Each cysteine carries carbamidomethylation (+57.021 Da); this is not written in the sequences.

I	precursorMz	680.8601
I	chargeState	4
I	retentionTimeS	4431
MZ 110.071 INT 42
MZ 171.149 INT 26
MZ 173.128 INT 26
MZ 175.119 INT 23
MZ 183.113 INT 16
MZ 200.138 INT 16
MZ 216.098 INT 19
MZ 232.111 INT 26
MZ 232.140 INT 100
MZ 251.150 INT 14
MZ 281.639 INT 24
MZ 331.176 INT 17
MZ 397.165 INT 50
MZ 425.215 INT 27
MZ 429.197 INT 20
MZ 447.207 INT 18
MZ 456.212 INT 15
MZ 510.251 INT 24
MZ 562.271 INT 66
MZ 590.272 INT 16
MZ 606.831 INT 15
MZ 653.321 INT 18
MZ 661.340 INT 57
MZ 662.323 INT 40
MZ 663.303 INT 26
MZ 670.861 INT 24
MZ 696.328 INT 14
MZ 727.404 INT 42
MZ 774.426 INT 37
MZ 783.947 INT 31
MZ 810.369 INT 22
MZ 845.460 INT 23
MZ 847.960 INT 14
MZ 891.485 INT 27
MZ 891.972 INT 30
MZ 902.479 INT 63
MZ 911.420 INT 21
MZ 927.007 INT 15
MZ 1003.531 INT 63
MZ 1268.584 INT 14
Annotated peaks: 175.12 y1; 606.83 y9^2; 670.86 y10^2; 727.40 y11^2; 783.95 y12^2; 847.96 y13^2; 891.49 y14^2; 927.01 y15^2; 425.22 b4; 653.32 b6; 110.07 imm(H)
Likeliest peptide: SSHLEVSQASQLLQQQQQQQLRR (highly likely)
Molecular formula: C112H190N40O39 | Calculated mass: 2719.4114 Da | Precursor mass error: -0.0 ppm | Bonds covered: 10 of 22 | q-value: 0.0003 | Protein's organism: Mus musculus | Order taken from the database: S1-L4, E5-V6, S7-Q8, Q15-R22

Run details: Sample organism: Mus musculus. Sample conditions: strain: Flp-In T-REx 293; material: cells; genotype: TBLR1 knockout; treatment: bait: wild-type TBLR1-mCherry. Proteolysis was carried out with trypsin. Note that fragmentation was by HCD.